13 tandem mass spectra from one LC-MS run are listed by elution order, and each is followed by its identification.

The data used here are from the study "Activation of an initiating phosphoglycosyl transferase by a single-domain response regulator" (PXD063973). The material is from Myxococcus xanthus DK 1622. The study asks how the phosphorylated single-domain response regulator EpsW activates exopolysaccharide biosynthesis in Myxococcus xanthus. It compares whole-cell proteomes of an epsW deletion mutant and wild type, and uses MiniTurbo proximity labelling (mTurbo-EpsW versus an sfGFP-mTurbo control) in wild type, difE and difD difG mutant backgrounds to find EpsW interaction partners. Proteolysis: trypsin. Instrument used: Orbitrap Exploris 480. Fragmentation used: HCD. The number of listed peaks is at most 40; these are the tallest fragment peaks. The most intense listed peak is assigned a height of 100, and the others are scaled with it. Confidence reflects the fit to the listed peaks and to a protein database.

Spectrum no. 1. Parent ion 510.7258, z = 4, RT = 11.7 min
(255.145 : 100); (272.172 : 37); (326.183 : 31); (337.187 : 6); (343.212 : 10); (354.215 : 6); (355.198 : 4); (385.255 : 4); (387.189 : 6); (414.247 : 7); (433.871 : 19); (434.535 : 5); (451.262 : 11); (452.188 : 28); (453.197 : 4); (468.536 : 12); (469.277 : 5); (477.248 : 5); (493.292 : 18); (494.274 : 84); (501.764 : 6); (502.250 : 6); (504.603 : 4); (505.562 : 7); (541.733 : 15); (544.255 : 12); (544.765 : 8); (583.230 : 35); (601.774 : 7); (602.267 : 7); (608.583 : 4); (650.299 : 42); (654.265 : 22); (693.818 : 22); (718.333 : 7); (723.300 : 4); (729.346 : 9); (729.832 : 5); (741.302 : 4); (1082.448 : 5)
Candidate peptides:
- HAEGGMASPDGHC[Carbamidomethyl]RPFDAK | high
Molecular formula: C84H126N28O28S2; Bonds covered: 6 of 18; Protein's organism: Myxococcus xanthus; Measured neutral mass: 2038.874 Da
Assignments: y9 2+ (544.255) | y10 2+ (601.774) | y11 2+ (650.299) | y11 3+ (433.871) | y12 2+ (693.818) | y13 2+ (729.346) | b5 (452.188) | b6 (583.230) | b7 (654.265) | b8 (741.302) | b8-H2O (723.300)

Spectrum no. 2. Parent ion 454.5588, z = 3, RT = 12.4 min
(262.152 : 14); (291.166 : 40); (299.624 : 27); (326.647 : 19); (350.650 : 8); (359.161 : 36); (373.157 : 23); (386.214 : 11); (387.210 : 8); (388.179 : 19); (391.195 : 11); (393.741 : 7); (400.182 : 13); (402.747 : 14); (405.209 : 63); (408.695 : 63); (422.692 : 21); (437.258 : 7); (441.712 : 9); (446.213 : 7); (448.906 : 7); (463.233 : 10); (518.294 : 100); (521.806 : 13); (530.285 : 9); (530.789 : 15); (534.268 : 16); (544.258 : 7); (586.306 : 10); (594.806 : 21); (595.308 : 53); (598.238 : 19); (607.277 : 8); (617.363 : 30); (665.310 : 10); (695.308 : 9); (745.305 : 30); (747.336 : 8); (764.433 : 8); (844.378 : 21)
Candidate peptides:
- GKHC[Carbamidomethyl]DFVINSGK | high
Molecular formula: C58H92N18O18S; Bonds covered: 5 of 11; Protein's organism: Myxococcus xanthus; Measured neutral mass: 1360.655 Da
Assignments: y3 (291.166) | y4 (405.209) | y5 (518.294) | y6 (617.363) | y7 (764.433) | b5 (598.238) | b5 2+ (299.624) | b6 (745.305) | b6 2+ (373.157) | b7 (844.378) | b7 2+ (422.692) | y4-NH3 (388.179)

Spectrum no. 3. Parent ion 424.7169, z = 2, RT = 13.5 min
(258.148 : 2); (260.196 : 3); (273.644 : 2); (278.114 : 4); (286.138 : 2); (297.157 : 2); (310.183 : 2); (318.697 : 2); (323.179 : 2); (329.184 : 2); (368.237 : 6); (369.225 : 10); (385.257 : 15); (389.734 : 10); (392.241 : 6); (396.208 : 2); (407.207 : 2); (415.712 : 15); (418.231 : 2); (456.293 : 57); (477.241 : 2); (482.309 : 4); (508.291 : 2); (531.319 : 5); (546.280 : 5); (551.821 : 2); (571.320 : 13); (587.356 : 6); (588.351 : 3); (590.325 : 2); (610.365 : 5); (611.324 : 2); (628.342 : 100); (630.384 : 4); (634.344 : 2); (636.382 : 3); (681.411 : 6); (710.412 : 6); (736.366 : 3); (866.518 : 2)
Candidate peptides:
- GYGDAPIR | very high
Molecular formula: C37H57N11O12; Bonds covered: 5 of 7; Protein's organism: Myxococcus xanthus; Measured neutral mass: 847.419 Da
Assignments: y3 (385.257) | y4 (456.293) | y5 (571.320) | y6 (628.342) | y7 2+ (396.208) | b3 (278.114) | prec-H2O 2+ (415.712)

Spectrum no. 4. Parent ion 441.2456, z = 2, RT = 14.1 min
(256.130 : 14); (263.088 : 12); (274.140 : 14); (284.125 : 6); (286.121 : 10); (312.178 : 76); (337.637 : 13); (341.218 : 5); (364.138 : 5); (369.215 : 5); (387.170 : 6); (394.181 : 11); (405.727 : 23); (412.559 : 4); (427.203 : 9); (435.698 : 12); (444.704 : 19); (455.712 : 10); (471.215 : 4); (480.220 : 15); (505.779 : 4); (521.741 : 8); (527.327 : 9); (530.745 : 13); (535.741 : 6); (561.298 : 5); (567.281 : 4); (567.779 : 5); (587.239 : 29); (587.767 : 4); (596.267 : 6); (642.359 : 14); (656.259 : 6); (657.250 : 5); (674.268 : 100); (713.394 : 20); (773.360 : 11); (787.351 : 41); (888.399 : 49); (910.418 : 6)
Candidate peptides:
- APADALAPR | high
Molecular formula: C38H64N12O12; Bonds covered: 4 of 8; Protein's organism: Myxococcus xanthus; Measured neutral mass: 880.477 Da
Assignments: y5 (527.327) | y6 (642.359) | y7 (713.394) | y8 2+ (405.727)
Likely co-fragmented peptide: MMTATLSC[Carbamidomethyl]DHR [z=3] - b2 (263.088) | y2 (312.178) | b3 (364.138) | y3 (427.203) | y4 (587.239) | y5 (674.268) | y6 (787.351) | y7 (888.399)

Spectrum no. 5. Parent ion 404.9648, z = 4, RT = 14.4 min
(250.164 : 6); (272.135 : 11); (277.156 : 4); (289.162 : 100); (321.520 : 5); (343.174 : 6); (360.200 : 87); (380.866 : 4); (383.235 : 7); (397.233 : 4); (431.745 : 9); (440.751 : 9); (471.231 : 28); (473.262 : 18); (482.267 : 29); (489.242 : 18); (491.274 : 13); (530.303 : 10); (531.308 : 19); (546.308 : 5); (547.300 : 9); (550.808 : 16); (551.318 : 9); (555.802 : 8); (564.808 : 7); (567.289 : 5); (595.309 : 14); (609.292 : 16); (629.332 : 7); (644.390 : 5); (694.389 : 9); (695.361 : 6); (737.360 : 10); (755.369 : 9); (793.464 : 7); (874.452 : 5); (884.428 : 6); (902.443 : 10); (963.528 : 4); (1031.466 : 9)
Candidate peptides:
- LLSKDHVSTFEAGGR | very high
Molecular formula: C70H113N21O23; Bonds covered: 7 of 14; Protein's organism: Myxococcus xanthus; Measured neutral mass: 1615.830 Da
Assignments: y3 (289.162) | y4 (360.200) | y5 (489.242) | y7 (737.360) | b6 (694.389) | b7 (793.464) | b7 2+ (397.233) | b8 2+ (440.751) | b9 2+ (491.274) | b10 2+ (564.808) | b11 2+ (629.332) | y3-NH3 (272.135) | y4-NH3 (343.174) | y5-H2O (471.231) | b8-H2O 2+ (431.745) | b9-H2O (963.528) | b9-H2O 2+ (482.267) | b10-H2O 2+ (555.802)

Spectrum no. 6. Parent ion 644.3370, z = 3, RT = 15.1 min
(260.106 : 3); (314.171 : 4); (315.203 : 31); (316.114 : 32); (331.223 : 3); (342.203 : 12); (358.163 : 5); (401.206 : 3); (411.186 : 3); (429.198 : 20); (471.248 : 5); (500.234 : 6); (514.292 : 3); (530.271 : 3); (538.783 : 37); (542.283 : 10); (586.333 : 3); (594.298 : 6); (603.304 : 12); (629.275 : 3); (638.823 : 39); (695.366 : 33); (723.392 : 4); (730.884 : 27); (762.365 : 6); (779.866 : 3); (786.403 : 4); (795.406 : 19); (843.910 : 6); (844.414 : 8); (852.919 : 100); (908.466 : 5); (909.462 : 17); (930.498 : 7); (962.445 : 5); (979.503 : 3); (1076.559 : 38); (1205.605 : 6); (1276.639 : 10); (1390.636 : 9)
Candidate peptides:
- IIDEAIAEPAGGAHRDPAK | very high
Molecular formula: C83H135N25O28; Bonds covered: 13 of 18; Protein's organism: Myxococcus xanthus; Measured neutral mass: 1929.989 Da
Assignments: y3 (315.203) | y5 (586.333) | y6 (723.392) | y9 (908.466) | y10 (979.503) | y11 (1076.559) | y11 2+ (538.783) | y12 (1205.605) | y12 2+ (603.304) | y13 (1276.639) | y13 2+ (638.823) | y14 2+ (695.366) | y15 2+ (730.884) | y16 2+ (795.406) | y17 2+ (852.919) | y18 2+ (909.462) | b3 (342.203) | b4 (471.248) | b5 (542.283) | y11-NH3 2+ (530.271) | y12-H2O 2+ (594.298) | y16-H2O 2+ (786.403) | y17-H2O 2+ (843.910) | y17-NH3 2+ (844.414) | internal-EAI (314.171) | internal-DEA (316.114) | internal-IDE (358.163) | internal-IDEA (429.198)

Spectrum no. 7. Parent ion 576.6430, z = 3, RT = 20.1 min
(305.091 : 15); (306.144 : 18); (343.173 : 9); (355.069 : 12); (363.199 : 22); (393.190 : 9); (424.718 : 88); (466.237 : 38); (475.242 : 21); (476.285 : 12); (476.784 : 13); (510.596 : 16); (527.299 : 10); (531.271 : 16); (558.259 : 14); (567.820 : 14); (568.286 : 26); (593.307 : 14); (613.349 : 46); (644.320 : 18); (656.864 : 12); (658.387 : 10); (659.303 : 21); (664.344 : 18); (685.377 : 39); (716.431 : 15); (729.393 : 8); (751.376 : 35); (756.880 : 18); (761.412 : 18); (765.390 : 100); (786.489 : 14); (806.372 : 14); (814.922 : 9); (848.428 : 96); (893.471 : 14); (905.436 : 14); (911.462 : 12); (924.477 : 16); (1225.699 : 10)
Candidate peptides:
- VVC[Carbamidomethyl]GSPDQVKEQLLR | very high
Molecular formula: C73H126N22O24S; Bonds covered: 7 of 14; Protein's organism: Myxococcus xanthus; Measured neutral mass: 1726.907 Da
Assignments: y5 (658.387) | y6 (786.489) | y10 (1225.699) | y10 2+ (613.349) | y11 2+ (656.864) | y12 2+ (685.377) | y13 2+ (765.390) | y13 3+ (510.596) | y14 2+ (814.922) | y13-NH3 2+ (756.880) | internal-C[Carbamidomethyl]GS (305.091)

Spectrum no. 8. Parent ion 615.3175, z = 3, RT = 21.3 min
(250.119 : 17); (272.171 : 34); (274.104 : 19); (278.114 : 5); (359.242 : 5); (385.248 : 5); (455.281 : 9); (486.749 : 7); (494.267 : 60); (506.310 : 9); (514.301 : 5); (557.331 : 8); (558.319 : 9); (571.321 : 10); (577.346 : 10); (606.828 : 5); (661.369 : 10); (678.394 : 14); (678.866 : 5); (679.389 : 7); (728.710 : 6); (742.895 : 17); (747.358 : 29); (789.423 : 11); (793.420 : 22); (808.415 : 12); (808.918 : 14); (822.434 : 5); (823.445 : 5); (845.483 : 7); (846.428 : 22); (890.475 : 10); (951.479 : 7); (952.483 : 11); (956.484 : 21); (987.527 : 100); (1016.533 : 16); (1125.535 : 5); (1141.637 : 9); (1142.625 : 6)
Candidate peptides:
- DIMGATNPAQAAEGTIRK | high
Molecular formula: C76H130N24O27S; Bonds covered: 5 of 17; Protein's organism: Myxococcus xanthus; Measured neutral mass: 1842.931 Da
Assignments: y8 (845.483) | y11 (1141.637) | y11 2+ (571.321) | y13 2+ (678.866) | y15 2+ (742.895) | y16 2+ (808.415) | y16 2+ iso1 (808.918)
Likely co-fragmented peptide: LKPTQFLEPR [z=2] - y2 (272.171) | y4 (514.301) | y5 (661.369) | y6 (789.423) | y7 (890.475) | y8 (987.527)

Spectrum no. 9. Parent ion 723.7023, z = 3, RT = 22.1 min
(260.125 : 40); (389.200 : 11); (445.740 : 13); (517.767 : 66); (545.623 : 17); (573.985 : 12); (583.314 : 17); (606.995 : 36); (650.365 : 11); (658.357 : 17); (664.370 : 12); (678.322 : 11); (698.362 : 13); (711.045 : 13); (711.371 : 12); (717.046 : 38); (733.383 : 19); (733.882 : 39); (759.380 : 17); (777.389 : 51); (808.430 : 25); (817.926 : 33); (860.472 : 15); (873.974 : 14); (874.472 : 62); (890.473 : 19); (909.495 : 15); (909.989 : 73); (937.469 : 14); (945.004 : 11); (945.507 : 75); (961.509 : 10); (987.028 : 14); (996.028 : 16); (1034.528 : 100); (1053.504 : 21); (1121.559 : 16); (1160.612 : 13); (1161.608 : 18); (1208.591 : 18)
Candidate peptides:
- EPHASVGVIASSPESAQAIYR | high
Molecular formula: C94H149N27O32; Bonds covered: 9 of 20; Measured neutral mass: 2168.085 Da
Assignments: y5 (650.365) | y7 (808.430) | y8 (937.469) | y9 (1034.528) | y9 2+ (517.767) | y10 (1121.559) | y11 (1208.591) | b7 (678.322) | b8 (777.389) | b8 2+ (389.200) | b9 (890.473) | b9 2+ (445.740) | b10 (961.509) | b8-H2O (759.380)

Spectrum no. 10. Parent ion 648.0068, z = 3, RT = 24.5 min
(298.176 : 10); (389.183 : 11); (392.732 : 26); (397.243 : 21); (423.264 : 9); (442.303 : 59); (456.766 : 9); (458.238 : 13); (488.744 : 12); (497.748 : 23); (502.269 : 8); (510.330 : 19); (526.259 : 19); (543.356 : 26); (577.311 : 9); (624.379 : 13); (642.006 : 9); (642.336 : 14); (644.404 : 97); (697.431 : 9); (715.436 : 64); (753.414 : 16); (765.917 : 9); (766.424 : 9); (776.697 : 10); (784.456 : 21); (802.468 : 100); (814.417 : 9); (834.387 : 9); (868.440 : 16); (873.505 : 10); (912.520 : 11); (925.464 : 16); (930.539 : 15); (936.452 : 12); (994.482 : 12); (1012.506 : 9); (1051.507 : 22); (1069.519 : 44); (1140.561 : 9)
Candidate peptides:
- LPSVLNEDGSGASATTPVVK | very high
Molecular formula: C83H140N22O31; Bonds covered: 14 of 19; Protein's organism: Myxococcus xanthus; Measured neutral mass: 1940.999 Da
Assignments: y4 (442.303) | y5 (543.356) | y6 (644.404) | y7 (715.436) | y8 (802.468) | y9 (873.505) | y10 (930.539) | b3 (298.176) | b4 (397.243) | b5 (510.330) | b6 (624.379) | b7 (753.414) | b8 (868.440) | b9 (925.464) | b10 (1012.506) | b11 (1069.519) | b12 (1140.561) | y7-H2O (697.431) | y8-H2O (784.456) | y8-H2O 2+ (392.732) | y10-H2O (912.520) | y10-H2O 2+ (456.766) | y17-NH3 2+ (814.417) | b10-H2O (994.482) | b11-H2O (1051.507) | prec-H2O 3+ (642.006) | prec-NH3 3+ (642.336)

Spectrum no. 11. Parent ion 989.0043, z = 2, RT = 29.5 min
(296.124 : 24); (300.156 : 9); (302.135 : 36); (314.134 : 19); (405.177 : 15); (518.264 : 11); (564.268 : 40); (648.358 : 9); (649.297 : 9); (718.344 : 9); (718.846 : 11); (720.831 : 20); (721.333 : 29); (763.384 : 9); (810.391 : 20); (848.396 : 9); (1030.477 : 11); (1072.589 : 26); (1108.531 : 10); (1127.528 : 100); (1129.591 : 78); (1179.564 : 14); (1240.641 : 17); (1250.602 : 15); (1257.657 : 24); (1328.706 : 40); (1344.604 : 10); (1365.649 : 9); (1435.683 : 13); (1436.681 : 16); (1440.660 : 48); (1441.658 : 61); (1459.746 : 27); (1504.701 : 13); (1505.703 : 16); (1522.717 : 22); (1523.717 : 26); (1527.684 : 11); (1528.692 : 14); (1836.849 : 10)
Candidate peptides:
- FAGELMAQGPVLDATTVEK | high
Molecular formula: C87H141N21O29S; Bonds covered: 7 of 18; Protein's organism: Myxococcus xanthus; Measured neutral mass: 1975.994 Da
Assignments: y6 (648.358) | y7 (763.384) | y10 (1072.589) | y13 (1328.706) | y14 (1459.746) | b4 (405.177) | b5 (518.264) | b6 (649.297) | b8 (848.396) | y12-NH3 (1240.641) | internal-GEL (300.156)
Likely co-fragmented peptide: SDVVGEALEHAAANASPSEPGYGQTYWR [z=3] - b3 (302.135) | y6 (810.391) | y8 (1030.477) | b11 (1108.531) | y9 (1127.528) | b12 (1179.564) | b13 (1250.602) | b15 (1435.683) | y12 (1440.660) | b16 (1522.717) | y13 (1527.684)

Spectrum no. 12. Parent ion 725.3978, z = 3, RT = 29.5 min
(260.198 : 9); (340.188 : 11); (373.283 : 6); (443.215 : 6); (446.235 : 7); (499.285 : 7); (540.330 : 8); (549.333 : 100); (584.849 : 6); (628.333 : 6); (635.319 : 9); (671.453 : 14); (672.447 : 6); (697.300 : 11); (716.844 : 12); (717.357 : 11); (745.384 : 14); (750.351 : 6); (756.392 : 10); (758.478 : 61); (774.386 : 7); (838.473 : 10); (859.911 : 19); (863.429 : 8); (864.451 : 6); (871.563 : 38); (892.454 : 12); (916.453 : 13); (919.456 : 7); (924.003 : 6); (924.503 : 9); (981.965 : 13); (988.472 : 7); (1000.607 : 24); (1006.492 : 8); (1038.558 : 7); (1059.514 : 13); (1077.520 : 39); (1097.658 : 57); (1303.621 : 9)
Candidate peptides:
- VDIDGKQYSAPEISAQVLLK | very high
Molecular formula: C97H160N24O32; Bonds covered: 13 of 19; Protein's organism: Myxococcus xanthus; Measured neutral mass: 2173.172 Da
Assignments: y2 (260.198) | y3 (373.283) | y6 (671.453) | y7 (758.478) | y8 (871.563) | y9 (1000.607) | y10 (1097.658) | y10 2+ (549.333) | y11 2+ (584.849) | y17 2+ (924.003) | b4 (443.215) | b6 (628.333) | b7 (756.392) | b8 (919.456) | b9 (1006.492) | b10 (1077.520) | b12 (1303.621) | y10-H2O 2+ (540.330) | b9-H2O (988.472) | b10-H2O (1059.514) | b17-H2O 2+ (892.454) | internal-PEI (340.188) | y17 2+ iso1 (924.503)

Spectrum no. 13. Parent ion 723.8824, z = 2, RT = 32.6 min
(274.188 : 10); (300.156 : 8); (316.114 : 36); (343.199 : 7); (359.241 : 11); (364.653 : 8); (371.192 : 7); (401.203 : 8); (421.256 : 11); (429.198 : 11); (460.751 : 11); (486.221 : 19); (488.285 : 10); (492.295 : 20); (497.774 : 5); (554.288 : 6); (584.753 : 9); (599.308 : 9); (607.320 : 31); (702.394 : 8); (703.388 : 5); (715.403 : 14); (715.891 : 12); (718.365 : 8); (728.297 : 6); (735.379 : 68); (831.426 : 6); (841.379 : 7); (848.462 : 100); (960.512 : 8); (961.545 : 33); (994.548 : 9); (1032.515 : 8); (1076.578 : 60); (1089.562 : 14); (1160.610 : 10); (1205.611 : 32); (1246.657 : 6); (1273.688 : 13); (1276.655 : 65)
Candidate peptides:
- AVAEDILQDAFVR | very high
Molecular formula: C64H103N17O21; Bonds covered: 10 of 12; Protein's organism: Myxococcus xanthus; Measured neutral mass: 1445.750 Da
Assignments: y2 (274.188) | y3 (421.256) | y4 (492.295) | y5 (607.320) | y6 (735.379) | y7 (848.462) | y8 (961.545) | y9 (1076.578) | y10 (1205.611) | y11 (1276.655) | b4 (371.192) | b5 (486.221) | b6 (599.308) | a4 (343.199) | internal-VAE (300.156) | internal-AED (316.114) | internal-AEDI (429.198)